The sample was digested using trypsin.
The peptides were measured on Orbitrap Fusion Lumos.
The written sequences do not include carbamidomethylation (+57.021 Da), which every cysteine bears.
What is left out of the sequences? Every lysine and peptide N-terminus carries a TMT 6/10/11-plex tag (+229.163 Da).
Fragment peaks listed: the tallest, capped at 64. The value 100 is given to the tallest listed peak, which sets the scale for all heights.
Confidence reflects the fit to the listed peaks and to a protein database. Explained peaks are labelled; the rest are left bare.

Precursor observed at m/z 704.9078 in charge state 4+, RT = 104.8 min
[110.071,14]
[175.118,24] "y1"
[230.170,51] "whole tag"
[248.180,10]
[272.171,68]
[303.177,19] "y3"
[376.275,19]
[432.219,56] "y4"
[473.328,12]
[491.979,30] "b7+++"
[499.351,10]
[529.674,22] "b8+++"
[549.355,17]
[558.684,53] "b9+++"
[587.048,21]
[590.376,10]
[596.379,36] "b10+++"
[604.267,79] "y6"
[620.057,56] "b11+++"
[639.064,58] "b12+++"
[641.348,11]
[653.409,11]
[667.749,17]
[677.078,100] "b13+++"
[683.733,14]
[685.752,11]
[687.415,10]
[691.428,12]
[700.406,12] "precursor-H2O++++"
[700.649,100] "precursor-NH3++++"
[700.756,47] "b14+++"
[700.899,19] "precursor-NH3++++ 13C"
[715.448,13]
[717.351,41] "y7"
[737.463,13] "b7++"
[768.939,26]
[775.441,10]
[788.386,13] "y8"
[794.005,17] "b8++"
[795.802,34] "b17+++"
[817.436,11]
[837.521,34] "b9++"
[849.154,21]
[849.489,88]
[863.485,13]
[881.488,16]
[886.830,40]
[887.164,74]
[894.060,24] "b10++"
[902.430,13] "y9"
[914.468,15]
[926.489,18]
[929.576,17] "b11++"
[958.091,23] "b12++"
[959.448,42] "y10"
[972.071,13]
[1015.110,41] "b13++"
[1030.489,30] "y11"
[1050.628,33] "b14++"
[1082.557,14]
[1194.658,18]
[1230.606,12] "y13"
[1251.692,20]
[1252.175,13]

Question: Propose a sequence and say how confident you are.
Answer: AKESLKELSLAGNALGDEGAR [near certain, 99%]

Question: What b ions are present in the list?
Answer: b7, b8, b9, b10, b11, b12, b13, b14 and b17.

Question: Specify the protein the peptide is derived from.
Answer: Ribonuclease inhibitor (RNH1, A0ABI7W5Q9), residues 320 to 340.

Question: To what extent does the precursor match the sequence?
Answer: The m/z should be 704.9076 in theory, so the error is +0.3 ppm.